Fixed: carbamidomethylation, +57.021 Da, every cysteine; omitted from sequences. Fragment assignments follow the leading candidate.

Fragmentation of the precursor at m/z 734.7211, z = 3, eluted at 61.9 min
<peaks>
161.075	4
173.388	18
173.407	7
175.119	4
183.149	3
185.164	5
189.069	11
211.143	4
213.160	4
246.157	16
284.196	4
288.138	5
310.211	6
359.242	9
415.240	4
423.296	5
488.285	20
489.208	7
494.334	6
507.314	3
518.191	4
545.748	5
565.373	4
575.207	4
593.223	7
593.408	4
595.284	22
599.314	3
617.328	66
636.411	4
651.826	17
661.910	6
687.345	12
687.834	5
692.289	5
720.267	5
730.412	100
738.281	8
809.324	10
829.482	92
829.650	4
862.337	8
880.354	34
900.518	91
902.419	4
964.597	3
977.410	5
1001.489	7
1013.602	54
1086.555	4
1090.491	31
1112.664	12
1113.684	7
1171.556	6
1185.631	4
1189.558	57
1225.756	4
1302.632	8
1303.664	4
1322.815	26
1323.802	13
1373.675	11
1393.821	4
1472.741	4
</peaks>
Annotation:
mz,ion
175.12,y1 +R
246.16,y2 +A
359.24,y3 +L
488.29,y4 +E
617.33,y5 +E
730.41,y6 +I
829.48,y7 +V
415.24,y7++
900.52,y8 +A
1013.60,y9 +I
1112.66,y10 +V
1225.76,y11 +L
1322.82,y12 +P
661.91,y12++
1393.82,y13 +A
189.07,b2 +GM
288.14,b3 +V
518.19,b5 +DD
575.21,b6 +G
738.28,b7 +Y
809.32,b8 +A
880.35,b9 +A
977.41,b10 +P
1090.49,b11 +L
1189.56,b12 +V
1302.63,b13 +I
1373.68,b14 +A
1472.74,b15 +V
599.31,y5-H2O
720.27,b7-H2O
862.34,b9-H2O
1171.56,b12-H2O
161.08,a2
183.15,PL-CO internal
185.16,LV-CO internal
211.14,PL internal
213.16,LV internal
284.20,VIA internal
423.30,PLVI internal
494.33,PLVIA internal
593.41,PLVIAV internal
Best match: GMVDDGYAAPLVIAVIEELAR [high]
Elemental formula: C98H160N24O31S
Monoisotopic mass: 2201.1402 Da
Precursor error: +0.6 ppm
Intensity explained: 82%
Backbone bonds with an ion: 18 of 20
Protein: Peptidase M20 dimerisation domain-containing protein (FEAC_27960, A0A0D8FQP2)
Position in protein: 126-146
Taxon: Ferrimicrobium acidiphilum
Precursor neutral mass: 2201.141 Da
Order not fixed by the main ion series: G1-M2

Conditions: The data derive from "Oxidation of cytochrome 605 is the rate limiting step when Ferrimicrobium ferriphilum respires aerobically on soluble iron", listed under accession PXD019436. Taxonomy: Ferrimicrobium acidiphilum DSM 19497. Recorded for this sample: run type: fraction series; strain: DSM 19497; material: cells; fraction: basic reverse phase fraction 03. The protease used was trypsin. Fragmentation by HCD; spectra measured on Orbitrap Fusion.